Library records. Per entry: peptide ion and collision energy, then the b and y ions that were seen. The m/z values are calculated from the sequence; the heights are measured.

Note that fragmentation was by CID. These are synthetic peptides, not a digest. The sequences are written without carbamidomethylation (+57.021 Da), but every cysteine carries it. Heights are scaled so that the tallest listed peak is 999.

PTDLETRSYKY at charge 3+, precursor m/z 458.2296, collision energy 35
182.081 351 y1
199.108 127 b2
237.123 2 y3²⁺
310.176 71 y2
314.135 188 b3
358.690 77 y5²⁺
407.209 78 b7²⁺
409.214 999 y6²⁺
427.219 113 b4
473.239 61 y3
473.735 61 y7²⁺
530.277 434 y8²⁺
532.256 215 b9²⁺
556.261 363 b5
560.271 27 y4
587.791 842 y9²⁺
596.304 424 b10²⁺
638.314 994 y10²⁺
657.309 26 b6
716.373 25 y5
813.410 14 b7
817.420 38 y6
900.442 14 b8
946.463 24 y7
1059.547 1 y8
1063.505 62 b9

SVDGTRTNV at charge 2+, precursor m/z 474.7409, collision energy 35
187.108 241 b2
232.129 8 y2
245.143 1 y4²⁺
302.135 17 b3
308.656 1 b6²⁺
324.177 3 y6²⁺
333.177 17 y3
359.156 16 b4
359.180 16 b7²⁺
381.691 236 y7²⁺
416.201 102 b8²⁺
431.225 29 y8²⁺
460.204 13 b5
489.278 22 y4
590.326 30 y5
616.305 17 b6
647.347 29 y6
717.353 12 b7
762.374 999 y7
831.396 12 b8
861.442 1 y8

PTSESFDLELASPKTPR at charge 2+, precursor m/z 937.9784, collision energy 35
272.172 50 y2
286.140 11 b3
373.219 102 y3
415.182 89 b4
435.264 4 y8²⁺
501.314 29 y4
502.214 63 b5
556.327 37 y10²⁺
598.367 939 y5
649.283 48 b6
685.399 999 y6
687.375 49 y12²⁺
730.891 113 y13²⁺
751.872 1 b14²⁺
756.436 714 y7
764.310 438 b7
795.412 55 y14²⁺
802.396 9 b15²⁺
838.928 298 y15²⁺
850.923 19 b16²⁺
869.520 639 y8
877.394 115 b8
889.452 123 y16²⁺
998.563 550 y9
1006.436 140 b9
1111.647 747 y10
1119.520 144 b10
1190.558 199 b11
1226.674 369 y11
1277.590 184 b12
1373.742 182 y12
1374.642 105 b13
1460.774 167 y13
1502.737 61 b14
1589.817 26 y14
1603.785 130 b15
1676.849 27 y15
1700.838 11 b16
1777.897 4 y16

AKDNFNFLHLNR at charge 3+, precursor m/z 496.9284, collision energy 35
145.085 1 y2²⁺
158.087 2 b3²⁺
175.119 26 y1
200.139 59 b2
201.627 11 y3²⁺
215.108 13 b4²⁺
270.156 84 y4²⁺
289.162 54 y2
315.166 38 b3
326.698 29 y5²⁺
400.232 65 y6²⁺
402.246 172 y3
419.198 67 b7²⁺
429.209 52 b4
457.254 160 y7²⁺
475.740 187 b8²⁺
530.788 77 y8²⁺
539.305 197 y4
544.270 98 b9²⁺
576.278 21 b5
587.809 322 y9²⁺
600.812 54 b10²⁺
645.323 999 y10²⁺
652.389 162 y5
657.833 54 b11²⁺
690.321 29 b6
709.370 61 y11²⁺
799.457 19 y6
837.389 54 b7
913.500 14 y7
950.473 24 b8
1060.569 4 y8
1174.612 2 y9

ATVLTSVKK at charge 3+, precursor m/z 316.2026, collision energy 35
138.108 1 y2²⁺
147.113 14 y1
173.092 206 b2
231.158 7 y4²⁺
272.160 33 b3
275.208 4 y2
281.682 21 y5²⁺
338.224 187 y6²⁺
374.276 3 y3
385.245 4 b4
387.758 999 y7²⁺
400.747 13 b8²⁺
438.282 155 y8²⁺
461.308 10 y4
486.292 2 b5
562.356 20 y5
573.324 1 b6
675.440 4 y6

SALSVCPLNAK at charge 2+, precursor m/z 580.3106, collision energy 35
218.150 34 y2
272.160 99 b3
332.193 72 y3
351.684 20 y6²⁺
359.193 95 b4
401.218 35 y7²⁺
444.734 46 y8²⁺
445.277 46 y4
458.261 190 b5
501.276 724 y9²⁺
536.795 53 y10²⁺
542.330 320 y5
618.292 101 b6
702.360 999 y6
715.344 18 b7
801.429 302 y7
828.428 69 b8
888.461 446 y8
942.471 95 b9
1001.545 49 y9
1013.508 42 b10
1072.582 2 y10

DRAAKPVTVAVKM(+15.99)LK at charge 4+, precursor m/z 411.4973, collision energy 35
147.113 17 y1
172.090 3 b3²⁺
179.114 1 y4³⁺
204.120 2 y3²⁺
207.608 1 b4²⁺
212.137 4 y5³⁺
260.197 10 y2
268.167 10 y4²⁺
271.656 39 b5²⁺
272.135 46 b2
280.496 12 b8³⁺
313.519 4 b9³⁺
317.701 27 y5²⁺
320.182 52 b6²⁺
335.544 2 y9³⁺
337.198 12 b10³⁺
343.172 97 b3
353.220 57 y6²⁺
367.895 999 y10³⁺
369.716 60 b7²⁺
370.221 19 b11³⁺
402.754 183 y7²⁺
407.232 5 y3
414.210 59 b4
420.240 31 b8²⁺
434.272 5 y12³⁺
453.278 142 y8²⁺
457.951 11 y13³⁺
461.931 9 b13³⁺
469.775 78 b9²⁺
499.625 47 b14³⁺
502.812 128 y9²⁺
535.327 78 y4
542.305 368 b5
551.339 712 y10²⁺
554.827 18 b11²⁺
615.386 7 y11²⁺
618.875 15 b12²⁺
634.396 38 y5
639.357 1 b6
686.423 1 y13²⁺
692.392 3 b13²⁺
705.433 49 y6
738.426 6 b7
764.474 1 y14²⁺
804.501 10 y7
839.473 1 b8
905.549 29 y8
938.542 1 b9
1004.617 1 y9